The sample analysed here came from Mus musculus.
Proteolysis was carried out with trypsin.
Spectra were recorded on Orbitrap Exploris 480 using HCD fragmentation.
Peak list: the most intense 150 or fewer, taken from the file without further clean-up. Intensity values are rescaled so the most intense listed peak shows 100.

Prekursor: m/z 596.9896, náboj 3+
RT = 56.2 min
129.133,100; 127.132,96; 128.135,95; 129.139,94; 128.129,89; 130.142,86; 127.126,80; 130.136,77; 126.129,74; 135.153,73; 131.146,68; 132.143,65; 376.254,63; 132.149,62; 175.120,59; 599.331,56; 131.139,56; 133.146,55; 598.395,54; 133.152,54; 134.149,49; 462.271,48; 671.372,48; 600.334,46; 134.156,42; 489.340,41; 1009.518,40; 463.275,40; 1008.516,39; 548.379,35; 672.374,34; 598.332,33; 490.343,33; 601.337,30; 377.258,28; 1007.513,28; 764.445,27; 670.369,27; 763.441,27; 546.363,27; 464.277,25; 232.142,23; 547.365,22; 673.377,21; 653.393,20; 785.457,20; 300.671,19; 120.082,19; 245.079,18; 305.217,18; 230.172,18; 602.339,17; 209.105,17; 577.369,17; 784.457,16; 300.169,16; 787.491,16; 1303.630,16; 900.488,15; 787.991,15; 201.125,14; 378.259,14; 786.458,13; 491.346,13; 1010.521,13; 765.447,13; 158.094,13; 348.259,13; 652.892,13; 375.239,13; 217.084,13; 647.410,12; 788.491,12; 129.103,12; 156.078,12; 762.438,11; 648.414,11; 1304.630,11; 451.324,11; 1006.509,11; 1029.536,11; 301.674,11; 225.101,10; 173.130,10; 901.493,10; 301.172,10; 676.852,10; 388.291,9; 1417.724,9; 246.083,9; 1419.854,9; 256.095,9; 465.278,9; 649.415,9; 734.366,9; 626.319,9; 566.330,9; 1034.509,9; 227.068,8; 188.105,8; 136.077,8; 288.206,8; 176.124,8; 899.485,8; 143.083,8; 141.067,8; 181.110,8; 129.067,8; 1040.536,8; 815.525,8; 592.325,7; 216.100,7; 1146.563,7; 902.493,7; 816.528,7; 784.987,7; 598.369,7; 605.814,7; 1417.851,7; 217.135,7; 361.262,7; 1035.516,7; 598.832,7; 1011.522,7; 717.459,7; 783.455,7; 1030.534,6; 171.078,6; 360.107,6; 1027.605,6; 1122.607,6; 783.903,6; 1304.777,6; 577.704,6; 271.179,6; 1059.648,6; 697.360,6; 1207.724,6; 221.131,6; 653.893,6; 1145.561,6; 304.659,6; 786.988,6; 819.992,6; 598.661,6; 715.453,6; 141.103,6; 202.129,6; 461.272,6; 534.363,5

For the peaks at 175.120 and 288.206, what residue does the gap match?
The step is 113.086; leucine or isoleucine (L/I) has residue mass 113.084 and matches it.

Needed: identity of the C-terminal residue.
R (arginine).

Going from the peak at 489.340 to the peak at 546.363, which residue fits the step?
For a gap of 57.023, the match is glycine (G), with residue mass 57.021.

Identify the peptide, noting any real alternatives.
1) [+304.2071]-AIGTDEDLAHSSIR: 99%

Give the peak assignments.
175.120 is y1, 288.206 is y2, 375.239 is y3, 462.271 is y4, 599.331 is y5, 300.169 is y5++, 670.369 is y6, 783.455 is y7, 376.254 is b1, 489.340 is b2, 546.363 is b3, 647.410 is b4, 762.438 is b5, 1006.509 is b7, 158.094 is y1-NH3, 271.179 is y2-NH3, 1009.518 is y9-H2O, 348.259 is a1, 360.107 is DED internal, 305.217 is whole tag, 126.129 is reporter, 127.126 is reporter, 127.132 is reporter, 128.129 is reporter, 128.135 is reporter, 129.133 is reporter, 129.139 is reporter, 130.136 is reporter, 130.142 is reporter, 131.139 is reporter, 131.146 is reporter, 132.143 is reporter, 132.149 is reporter, 133.146 is reporter, 133.152 is reporter, 134.149 is reporter, 134.156 is reporter, 135.153 is reporter, 176.124 is y1 M+1, 377.258 is b1 M+1, 378.259 is b1 M+2, 1010.521 is y9-H2O M+1, 1011.522 is y9-H2O M+2

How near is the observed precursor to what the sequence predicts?
Expected m/z 596.9852; deviation +7.3 ppm.

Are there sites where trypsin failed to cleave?
None.